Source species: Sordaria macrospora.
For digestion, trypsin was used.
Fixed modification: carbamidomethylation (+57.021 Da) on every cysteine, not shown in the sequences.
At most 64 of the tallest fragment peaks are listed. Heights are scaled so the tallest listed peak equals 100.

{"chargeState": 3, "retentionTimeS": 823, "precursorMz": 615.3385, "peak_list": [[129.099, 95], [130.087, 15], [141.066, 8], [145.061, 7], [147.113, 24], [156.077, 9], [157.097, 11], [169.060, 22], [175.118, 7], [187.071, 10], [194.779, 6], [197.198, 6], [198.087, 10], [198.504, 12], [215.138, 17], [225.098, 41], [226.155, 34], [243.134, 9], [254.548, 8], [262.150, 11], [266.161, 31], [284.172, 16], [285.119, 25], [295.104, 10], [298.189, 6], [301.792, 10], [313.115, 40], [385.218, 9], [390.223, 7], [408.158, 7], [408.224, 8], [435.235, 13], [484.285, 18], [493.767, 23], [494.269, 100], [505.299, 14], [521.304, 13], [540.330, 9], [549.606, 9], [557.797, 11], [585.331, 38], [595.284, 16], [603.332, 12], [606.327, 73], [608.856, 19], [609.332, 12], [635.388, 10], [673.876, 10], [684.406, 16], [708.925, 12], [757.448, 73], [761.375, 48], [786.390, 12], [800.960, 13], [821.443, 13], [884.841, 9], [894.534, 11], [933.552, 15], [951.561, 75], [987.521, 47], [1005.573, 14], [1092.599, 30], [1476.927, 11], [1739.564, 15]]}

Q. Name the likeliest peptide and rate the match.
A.
1. EGGSPSIHKGPLVTVTHK, probability 0.99

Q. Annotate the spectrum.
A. 130.087 y1-NH3 | 147.113 y1 | 169.060 b2-H2O | 187.071 b2 | 266.161 y2-H2O | 284.172 y2 | 313.115 b4-H2O | 385.218 y3 | 435.235 internal PSIH | 484.285 y4 | 540.330 y10^2 | 585.331 y5 | 608.856 y11^2 | 609.332 prec-H2O^3 | 684.406 y6 | 708.925 y13^2 | 757.448 y14^2 | 800.960 y15^2 | 894.534 y8 | 933.552 y9-H2O | 951.561 y9

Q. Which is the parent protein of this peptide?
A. homoisocitrate dehydrogenase (SMACR_00496, A0A8S9A0K1), residues 177 to 194.

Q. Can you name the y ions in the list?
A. y1, y2, y3, y4, y5, y6, y8, y9, y10, y11, y13, y14 and y15.